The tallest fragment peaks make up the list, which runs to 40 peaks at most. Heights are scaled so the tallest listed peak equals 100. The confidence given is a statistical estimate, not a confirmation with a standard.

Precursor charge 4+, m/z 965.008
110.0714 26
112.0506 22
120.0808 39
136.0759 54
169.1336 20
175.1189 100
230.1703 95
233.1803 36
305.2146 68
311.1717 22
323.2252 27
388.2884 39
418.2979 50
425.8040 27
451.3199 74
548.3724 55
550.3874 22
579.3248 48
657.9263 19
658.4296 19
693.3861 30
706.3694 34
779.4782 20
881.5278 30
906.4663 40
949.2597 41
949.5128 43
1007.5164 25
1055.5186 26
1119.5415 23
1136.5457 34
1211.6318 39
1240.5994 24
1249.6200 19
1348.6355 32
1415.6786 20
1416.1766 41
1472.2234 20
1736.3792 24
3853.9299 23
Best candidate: [TMTpro]-LK[TMTpro]IGFFNQQYAEQLRM[Oxidation]EETPTEYLQR
How sure: highly likely
Modifications: a TMTpro tag on the N-terminus, a TMTpro tag on K2 and oxidation on M16
Chemical formula: C161[13C]14H272N40[15N]4O51S
Organism: Homo sapiens
Neutral mass: 3856.003 Da
Fragment matches: 175.1189 y1; 579.3248 y4; 906.4663 y7; 1007.5164 y8; 418.2979 b1; 425.8040 b2^2; 657.9263 b6^2; 1119.5415 y9-17; 1348.6355 y11-64; 120.0808 immonium F; 136.0759 immonium Y; 305.2146 intact tag; 658.4296 b6^2 iso1

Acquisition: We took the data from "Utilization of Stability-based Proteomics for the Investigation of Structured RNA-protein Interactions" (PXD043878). The sample comes from Homo sapiens. Recorded for this sample: strain: LNCaP; material: nuclear lysate. enzyme=trypsin. Run on Orbitrap Exploris 480, fragmented with HCD.